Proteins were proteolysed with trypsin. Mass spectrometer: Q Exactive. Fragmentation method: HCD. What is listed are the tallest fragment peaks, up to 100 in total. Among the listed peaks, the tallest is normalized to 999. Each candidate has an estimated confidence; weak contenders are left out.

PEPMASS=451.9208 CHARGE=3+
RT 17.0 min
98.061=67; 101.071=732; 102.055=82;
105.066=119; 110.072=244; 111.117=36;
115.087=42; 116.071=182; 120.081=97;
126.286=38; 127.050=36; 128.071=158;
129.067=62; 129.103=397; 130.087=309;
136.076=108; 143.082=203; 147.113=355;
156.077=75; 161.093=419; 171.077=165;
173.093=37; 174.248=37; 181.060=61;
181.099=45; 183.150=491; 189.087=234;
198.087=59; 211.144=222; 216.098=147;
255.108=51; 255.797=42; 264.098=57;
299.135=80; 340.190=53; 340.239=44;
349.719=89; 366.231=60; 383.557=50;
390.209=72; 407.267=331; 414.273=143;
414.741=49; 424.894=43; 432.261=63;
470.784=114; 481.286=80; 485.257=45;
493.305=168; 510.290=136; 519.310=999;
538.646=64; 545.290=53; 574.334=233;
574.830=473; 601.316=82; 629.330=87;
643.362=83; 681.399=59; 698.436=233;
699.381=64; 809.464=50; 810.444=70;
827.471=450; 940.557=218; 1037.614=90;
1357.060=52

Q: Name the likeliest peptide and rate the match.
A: {"TSQPIEQRPGIK": 0.99}

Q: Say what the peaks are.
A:
m/z 101.071: immonium Q
m/z 102.055: immonium E
m/z 129.103: y(1)-H2O
m/z 130.087: y(1)-NH3
m/z 147.113: y(1)
m/z 161.093: a(2)
m/z 171.077: b(2)-H2O
m/z 183.150: int. PI-CO
m/z 189.087: b(2)
m/z 198.087: int. SQ-H2O
m/z 211.144: int. PI
m/z 216.098: int. SQ
m/z 299.135: b(3)-H2O
m/z 340.190: int. PIE
m/z 349.719: y(6) 2+
m/z 414.273: y(4)
m/z 470.784: y(8) 2+
m/z 519.310: y(9) 2+
m/z 574.334: y(10)-H2O 2+
m/z 574.830: y(10)-NH3 2+
m/z 681.399: y(6)-NH3
m/z 698.436: y(6)
m/z 809.464: y(7)-H2O
m/z 810.444: y(7)-NH3
m/z 827.471: y(7)
m/z 940.557: y(8)
m/z 1037.614: y(9)